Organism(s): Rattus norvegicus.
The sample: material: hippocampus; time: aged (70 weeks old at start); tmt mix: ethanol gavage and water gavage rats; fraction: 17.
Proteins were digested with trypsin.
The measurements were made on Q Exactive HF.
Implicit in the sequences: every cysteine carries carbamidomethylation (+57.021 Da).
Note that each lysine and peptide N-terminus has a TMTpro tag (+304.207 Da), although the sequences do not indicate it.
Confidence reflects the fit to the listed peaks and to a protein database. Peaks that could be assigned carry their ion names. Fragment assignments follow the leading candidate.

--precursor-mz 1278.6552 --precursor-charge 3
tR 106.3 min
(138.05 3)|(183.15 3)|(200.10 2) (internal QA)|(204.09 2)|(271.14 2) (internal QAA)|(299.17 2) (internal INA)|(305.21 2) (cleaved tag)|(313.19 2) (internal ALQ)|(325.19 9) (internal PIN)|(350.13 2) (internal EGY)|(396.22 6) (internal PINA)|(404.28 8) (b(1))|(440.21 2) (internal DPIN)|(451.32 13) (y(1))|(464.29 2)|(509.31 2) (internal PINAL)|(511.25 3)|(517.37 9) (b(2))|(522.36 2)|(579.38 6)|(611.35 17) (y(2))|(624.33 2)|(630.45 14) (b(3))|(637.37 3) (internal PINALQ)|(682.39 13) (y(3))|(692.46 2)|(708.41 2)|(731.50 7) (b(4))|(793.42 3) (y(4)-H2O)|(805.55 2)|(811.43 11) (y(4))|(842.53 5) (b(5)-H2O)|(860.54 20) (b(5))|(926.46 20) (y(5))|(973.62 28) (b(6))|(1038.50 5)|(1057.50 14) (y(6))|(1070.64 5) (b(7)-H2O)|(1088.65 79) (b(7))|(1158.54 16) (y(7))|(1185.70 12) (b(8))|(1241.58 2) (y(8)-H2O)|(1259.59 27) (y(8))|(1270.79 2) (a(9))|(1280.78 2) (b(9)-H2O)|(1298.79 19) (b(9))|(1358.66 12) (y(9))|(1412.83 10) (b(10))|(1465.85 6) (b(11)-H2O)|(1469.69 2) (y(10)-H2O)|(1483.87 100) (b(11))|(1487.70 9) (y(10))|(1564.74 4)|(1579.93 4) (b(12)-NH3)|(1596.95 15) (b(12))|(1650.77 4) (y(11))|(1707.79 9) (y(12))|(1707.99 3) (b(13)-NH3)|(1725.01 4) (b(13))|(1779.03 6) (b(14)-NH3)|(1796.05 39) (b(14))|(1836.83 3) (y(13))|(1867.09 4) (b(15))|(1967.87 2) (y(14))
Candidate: VIITEIDPINALQAAMEGYEVTTMDEACK [high]
Calculated monoisotopic mass: 3832.9434 Da
Mass error: +0.1 ppm
Explained intensity: 94%
Bonds covered: 28 of 28
Organism: Rattus norvegicus
Neutral mass: 3832.944 Da
Stretches of unproven order: none